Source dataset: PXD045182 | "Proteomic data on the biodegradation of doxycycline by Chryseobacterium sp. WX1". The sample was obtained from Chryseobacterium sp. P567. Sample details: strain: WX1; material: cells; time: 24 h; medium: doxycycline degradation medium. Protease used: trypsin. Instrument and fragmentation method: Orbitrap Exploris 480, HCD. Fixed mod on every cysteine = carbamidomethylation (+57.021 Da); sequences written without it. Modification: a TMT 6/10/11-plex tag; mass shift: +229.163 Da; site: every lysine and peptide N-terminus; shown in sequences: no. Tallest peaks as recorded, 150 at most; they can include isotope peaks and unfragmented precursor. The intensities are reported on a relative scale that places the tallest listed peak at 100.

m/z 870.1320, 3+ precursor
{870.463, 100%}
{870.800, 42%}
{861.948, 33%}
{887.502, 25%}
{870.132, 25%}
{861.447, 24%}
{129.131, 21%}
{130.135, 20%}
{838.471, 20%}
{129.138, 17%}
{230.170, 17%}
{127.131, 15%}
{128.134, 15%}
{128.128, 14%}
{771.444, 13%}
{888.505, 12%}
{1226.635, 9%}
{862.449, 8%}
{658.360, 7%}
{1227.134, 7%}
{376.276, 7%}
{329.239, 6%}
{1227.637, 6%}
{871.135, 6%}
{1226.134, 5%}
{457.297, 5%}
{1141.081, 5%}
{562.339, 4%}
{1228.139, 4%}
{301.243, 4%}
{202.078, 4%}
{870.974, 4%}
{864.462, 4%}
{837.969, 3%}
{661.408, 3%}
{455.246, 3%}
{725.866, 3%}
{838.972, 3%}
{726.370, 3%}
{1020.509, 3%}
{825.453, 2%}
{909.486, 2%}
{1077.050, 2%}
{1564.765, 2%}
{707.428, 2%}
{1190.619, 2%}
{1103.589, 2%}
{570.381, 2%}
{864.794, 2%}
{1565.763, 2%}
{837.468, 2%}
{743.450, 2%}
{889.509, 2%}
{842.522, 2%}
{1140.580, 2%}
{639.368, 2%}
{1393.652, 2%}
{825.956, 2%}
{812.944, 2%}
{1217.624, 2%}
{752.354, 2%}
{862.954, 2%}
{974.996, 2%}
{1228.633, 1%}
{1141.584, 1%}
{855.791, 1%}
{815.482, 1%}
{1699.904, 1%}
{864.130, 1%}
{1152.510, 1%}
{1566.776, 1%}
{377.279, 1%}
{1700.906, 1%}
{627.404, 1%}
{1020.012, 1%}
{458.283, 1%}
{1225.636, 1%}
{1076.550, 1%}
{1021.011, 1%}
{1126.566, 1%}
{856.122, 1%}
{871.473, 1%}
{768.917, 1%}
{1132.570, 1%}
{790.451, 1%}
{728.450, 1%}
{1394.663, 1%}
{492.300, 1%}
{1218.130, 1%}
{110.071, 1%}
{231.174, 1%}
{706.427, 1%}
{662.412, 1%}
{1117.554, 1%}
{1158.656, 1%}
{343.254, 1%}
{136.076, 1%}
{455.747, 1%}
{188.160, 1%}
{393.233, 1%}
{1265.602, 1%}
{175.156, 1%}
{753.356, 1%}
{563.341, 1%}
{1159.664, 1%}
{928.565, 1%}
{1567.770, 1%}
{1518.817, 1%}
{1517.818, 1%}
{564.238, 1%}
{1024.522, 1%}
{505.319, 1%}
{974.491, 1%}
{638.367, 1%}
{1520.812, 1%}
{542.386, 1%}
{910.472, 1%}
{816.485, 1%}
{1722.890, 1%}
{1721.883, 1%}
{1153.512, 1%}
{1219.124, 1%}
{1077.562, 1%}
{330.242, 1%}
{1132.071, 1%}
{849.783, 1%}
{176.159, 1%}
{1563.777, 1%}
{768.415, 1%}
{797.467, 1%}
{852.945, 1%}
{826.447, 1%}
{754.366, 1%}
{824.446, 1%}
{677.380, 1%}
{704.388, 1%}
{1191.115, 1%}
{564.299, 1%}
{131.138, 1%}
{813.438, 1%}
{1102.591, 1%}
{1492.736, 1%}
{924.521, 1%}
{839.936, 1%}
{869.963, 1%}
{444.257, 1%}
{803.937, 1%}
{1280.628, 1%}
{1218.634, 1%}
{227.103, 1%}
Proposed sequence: VQLGTSITEGLGAGADPEVGEK plus a sodium ion in place of a proton (+21.982 Da), site not determined
Conf.: 90%
Annotation: 127.131 (reporter ion); 128.128 (reporter ion); 128.134 (reporter ion); 129.131 (reporter ion); 129.138 (reporter ion); 130.135 (reporter ion); 131.138 (reporter ion); 230.170 (cleaved tag); 231.174 (cleaved tag isotope); 301.243 (a1); 329.239 (b1); 330.242 (b1 isotope); 376.276 (y1); 377.279 (y1 isotope); 444.257 (y6++); 457.297 (b2); 505.319 (y2); 542.386 (a3); 562.339 (y3); 563.341 (y3 isotope); 570.381 (b3); 627.404 (b4); 661.408 (y4); 662.412 (y4 isotope); 725.866 (y13++); 726.370 (y13++ isotope); 728.450 (b5); 790.451 (y5); 797.467 (b6-H2O); 815.482 (b6); 816.485 (b6 isotope); 864.130 (precursor-H2O+++); 864.462 (precursor-NH3+++); 864.794 (precursor-NH3+++ isotope); 870.132 (precursor+++); 887.502 (y6); 888.505 (y6 isotope); 889.509 (y6 2nd isotope); 928.565 (b7); 1020.012 (y19++); 1020.509 (y19++ isotope); 1021.011 (y19++ 2nd isotope); 1076.550 (y20++); 1077.050 (y20++ isotope); 1132.071 (y21-NH3++); 1132.570 (y21-NH3++ isotope); 1140.580 (y21++); 1158.656 (b9); 1159.664 (b9 isotope); 1280.628 (y11); 1721.883 (b16); 1722.890 (b16 isotope)